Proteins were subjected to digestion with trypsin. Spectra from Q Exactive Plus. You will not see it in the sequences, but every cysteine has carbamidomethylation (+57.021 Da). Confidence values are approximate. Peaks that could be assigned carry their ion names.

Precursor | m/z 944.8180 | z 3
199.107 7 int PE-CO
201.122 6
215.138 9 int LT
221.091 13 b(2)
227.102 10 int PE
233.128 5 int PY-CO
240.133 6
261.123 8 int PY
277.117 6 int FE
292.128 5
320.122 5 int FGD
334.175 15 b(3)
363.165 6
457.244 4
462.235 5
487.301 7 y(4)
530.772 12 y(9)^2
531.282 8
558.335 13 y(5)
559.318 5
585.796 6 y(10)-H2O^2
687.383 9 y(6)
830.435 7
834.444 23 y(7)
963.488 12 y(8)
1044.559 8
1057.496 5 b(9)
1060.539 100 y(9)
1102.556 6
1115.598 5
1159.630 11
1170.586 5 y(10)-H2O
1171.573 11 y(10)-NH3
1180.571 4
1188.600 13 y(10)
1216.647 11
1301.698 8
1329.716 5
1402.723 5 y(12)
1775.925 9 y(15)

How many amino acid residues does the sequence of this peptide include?
Residue count: 24.

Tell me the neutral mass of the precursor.
2831.432 Da, which is the difference m/z − 1.00728 multiplied by 3.

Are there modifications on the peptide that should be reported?
Modifications to report: none.

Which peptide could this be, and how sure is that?
1. YGIFGDFEKPYLTLQPEFEAAQIR: firm, 99%

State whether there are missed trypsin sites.
The peptide contains none.